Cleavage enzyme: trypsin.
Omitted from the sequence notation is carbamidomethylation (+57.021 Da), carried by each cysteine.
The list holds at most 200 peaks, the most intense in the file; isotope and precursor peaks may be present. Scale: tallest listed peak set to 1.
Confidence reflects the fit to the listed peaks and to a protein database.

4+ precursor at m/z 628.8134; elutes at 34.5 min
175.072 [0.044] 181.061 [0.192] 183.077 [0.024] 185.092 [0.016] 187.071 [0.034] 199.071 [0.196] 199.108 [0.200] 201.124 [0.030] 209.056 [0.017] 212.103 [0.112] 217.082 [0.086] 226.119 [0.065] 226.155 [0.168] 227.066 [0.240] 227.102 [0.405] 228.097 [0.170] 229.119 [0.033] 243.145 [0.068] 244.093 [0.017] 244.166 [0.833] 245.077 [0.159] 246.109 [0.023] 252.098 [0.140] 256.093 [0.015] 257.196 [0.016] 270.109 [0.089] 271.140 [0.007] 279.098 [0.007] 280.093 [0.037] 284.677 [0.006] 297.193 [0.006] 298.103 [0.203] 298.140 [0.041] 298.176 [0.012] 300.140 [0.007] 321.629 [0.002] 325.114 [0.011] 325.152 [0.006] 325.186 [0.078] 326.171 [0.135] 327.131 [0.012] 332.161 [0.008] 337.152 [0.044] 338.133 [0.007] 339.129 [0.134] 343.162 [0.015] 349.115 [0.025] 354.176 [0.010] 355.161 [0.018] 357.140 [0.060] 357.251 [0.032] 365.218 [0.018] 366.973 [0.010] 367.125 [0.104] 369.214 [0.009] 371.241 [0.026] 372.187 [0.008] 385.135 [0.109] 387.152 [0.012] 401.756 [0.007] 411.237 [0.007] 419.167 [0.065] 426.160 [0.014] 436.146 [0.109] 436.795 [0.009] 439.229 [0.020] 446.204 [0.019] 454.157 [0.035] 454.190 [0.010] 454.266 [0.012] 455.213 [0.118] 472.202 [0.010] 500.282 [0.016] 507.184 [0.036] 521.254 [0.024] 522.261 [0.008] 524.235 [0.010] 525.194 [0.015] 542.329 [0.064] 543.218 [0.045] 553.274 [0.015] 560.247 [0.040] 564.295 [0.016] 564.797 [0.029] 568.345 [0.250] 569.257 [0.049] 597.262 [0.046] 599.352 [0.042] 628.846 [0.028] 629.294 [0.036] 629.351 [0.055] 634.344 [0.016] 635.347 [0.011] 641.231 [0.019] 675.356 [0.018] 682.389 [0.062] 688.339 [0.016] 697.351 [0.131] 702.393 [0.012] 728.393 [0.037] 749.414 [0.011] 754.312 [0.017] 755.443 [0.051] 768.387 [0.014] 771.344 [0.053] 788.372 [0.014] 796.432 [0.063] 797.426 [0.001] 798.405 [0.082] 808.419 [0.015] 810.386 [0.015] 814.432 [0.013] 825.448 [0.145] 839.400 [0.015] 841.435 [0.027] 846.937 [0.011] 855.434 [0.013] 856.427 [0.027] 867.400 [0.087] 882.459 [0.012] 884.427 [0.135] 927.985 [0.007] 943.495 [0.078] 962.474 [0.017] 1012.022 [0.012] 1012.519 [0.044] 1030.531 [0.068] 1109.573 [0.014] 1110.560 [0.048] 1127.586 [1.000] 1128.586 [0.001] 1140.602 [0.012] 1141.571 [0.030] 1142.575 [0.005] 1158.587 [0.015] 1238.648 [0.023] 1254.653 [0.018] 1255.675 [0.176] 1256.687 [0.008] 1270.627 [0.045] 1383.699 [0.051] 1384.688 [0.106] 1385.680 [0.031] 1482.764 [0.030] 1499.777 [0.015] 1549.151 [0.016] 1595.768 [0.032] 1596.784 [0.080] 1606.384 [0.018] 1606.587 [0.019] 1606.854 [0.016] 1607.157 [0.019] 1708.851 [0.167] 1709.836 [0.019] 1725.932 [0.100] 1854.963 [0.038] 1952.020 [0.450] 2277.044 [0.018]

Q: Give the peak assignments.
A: 244.166 y2, 357.251 y3, 568.345 y5, 284.677 y5^2, 682.389 y6, 796.432 y7, 943.495 y8, 1030.531 y9, 1127.586 y10, 564.295 y10^2, 1255.675 y11, 749.414 y13^2, 1725.932 y15, 1854.963 y16, 927.985 y16^2, 1952.020 y17, 245.077 b2, 226.155 y2-H2O, 454.266 y4-NH3, 1012.519 y9-H2O, 1109.573 y10-H2O, 1110.560 y10-NH3, 1238.648 y11-NH3, 227.066 b2-H2O, 298.103 b3-H2O, 385.135 b4-H2O, 217.082 a2, 175.072 int. SS, 185.092 int. PS, 187.071 int. DA, 199.108 int. PE-CO, 201.124 int. EV-CO, 212.103 int. NP, 227.102 int. PE, 228.097 int. ASS-H2O, 229.119 int. EV, 243.145 int. NK, 244.093 int. EN, 246.109 int. ASS, 257.196 int. KK, 298.140 int. APE, 325.152 int. VEN-H2O, 325.186 int. PNI, 326.171 int. PEV, 332.161 int. PSF, 343.162 int. VEN, 354.176 int. ENK-H2O, 371.241 int. NKK, 372.187 int. ENK, 439.229 int. NPNI, 446.204 int. PSFN, 455.213 int. PEVE, 472.202 int. EVEN, 500.282 int. ENKK, 560.247 int. PSFNN, 569.257 int. PEVEN, 697.351 int. PEVENK, 1128.586 y10+i, 1256.687 y11+i

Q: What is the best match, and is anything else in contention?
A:
1. EDASSAPEVENKKPSFNNPNIPK: confident, 99%

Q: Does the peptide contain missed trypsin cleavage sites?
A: Yes: after K12 (1 in all).